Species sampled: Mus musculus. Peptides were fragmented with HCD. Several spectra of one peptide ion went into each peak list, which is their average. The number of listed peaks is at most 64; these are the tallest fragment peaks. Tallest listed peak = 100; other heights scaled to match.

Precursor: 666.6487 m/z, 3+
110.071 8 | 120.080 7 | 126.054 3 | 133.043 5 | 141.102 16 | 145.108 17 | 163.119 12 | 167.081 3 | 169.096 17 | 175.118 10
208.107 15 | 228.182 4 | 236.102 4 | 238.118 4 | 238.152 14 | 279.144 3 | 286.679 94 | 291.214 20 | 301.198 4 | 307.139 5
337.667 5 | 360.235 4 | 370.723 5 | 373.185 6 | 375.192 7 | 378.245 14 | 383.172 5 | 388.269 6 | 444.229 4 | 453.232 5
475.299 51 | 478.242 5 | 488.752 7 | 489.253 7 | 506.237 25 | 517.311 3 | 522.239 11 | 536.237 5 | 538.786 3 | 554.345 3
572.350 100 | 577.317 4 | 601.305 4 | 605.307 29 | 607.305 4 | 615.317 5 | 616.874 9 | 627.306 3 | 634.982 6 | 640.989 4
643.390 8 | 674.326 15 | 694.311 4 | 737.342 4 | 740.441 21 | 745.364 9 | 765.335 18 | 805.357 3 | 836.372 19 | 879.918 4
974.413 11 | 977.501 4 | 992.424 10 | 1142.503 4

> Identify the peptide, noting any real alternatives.
#1 [+144.1021]-TEMVC[+57.0215]ASS[+79.9663]PAPAPPSK[+144.1021] - 0.85
#2 [+144.1021]-TEMVC[+57.0215]AS[+79.9663]SPAPAPPSK[+144.1021] - 0.15
The doubt is over which residue is modified.

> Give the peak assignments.
  291.214 y_1
  378.245 y_2
  475.299 y_3
  238.152 y_3++
  572.350 y_4
  286.679 y_4++
  643.390 y_5
  740.441 y_6
  370.723 y_6++
  506.237 b_3
  605.307 b_4
  765.335 b_5
  836.372 b_6
  360.235 y_2-H2O
  554.345 y_4-H2O
  992.424 b_8-H3PO4
  478.242 a_3
  577.317 a_4
  737.342 a_5
  141.102 internal-PA-CO
  169.096 internal-PA
  133.043 imm. C(cam)
  145.108 tag ion

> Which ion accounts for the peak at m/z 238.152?
The signal at m/z 238.152 is annotated y_3++: the last 3 residues (PSK), charge 2+.